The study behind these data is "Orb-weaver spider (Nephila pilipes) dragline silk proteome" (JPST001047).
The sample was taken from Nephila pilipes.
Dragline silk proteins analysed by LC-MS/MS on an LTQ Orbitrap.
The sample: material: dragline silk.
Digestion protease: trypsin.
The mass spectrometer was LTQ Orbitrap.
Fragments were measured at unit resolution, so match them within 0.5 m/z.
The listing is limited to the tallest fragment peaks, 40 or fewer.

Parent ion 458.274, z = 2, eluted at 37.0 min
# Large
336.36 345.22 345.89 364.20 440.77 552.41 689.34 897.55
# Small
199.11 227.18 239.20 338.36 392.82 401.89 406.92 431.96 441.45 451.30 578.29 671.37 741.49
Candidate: LIHTLYR
How sure: 99%
Mods: none; Molecular formula: C43H70N12O10; Monoisotopic mass: 914.5338 Da; Share of listed intensity explained: 72%; Backbone bonds with an ion: 6 of 6; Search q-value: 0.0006; Observed mass: 914.533 Da
Peak identities: y5^2+ = 345.22; a3 or y5-H2O^2+ = 336.36; y5 = 689.34; y4 = 552.41; b3 = 364.20; y3 = 451.30; y6^2+ = 401.89; a2 = 199.11; y2 = 338.36; b2 = 227.18; y5-H2O = 671.37; b6 = 741.49; b5 = 578.29